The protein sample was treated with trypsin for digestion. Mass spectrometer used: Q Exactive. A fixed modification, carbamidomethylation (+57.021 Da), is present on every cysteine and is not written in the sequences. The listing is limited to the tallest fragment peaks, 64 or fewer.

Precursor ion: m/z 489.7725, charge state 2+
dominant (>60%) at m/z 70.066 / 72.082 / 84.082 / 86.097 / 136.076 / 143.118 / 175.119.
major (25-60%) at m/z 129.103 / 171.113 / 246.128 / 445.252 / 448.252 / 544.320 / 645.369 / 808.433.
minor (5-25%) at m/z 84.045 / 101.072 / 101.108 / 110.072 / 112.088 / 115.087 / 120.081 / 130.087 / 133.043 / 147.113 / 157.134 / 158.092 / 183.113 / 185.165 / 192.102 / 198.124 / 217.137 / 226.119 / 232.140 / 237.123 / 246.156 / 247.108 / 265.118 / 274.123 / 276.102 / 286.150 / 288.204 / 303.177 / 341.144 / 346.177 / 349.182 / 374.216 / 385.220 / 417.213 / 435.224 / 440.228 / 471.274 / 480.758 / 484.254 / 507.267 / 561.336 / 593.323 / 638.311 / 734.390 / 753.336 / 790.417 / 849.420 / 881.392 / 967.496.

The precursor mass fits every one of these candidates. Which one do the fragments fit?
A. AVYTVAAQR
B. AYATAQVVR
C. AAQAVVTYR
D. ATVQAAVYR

Choice A, AVYTVAAQR.

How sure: 99%
What each peak is:
143.118	a2
136.076	imm. Y
72.082	imm. V
175.119	y1
808.433	y7
171.113	b2
445.252	y4
645.369	y6
544.320	y5
237.123	internal YT-28
158.092	y1-17
374.216	y3
265.118	internal YT
101.072	imm. Q
247.108	internal YT-18
112.088	imm. R-17
84.045	imm. Q-17
417.213	b4-18
790.417	y7-18
286.150	y2-17
435.224	b4
303.177	y2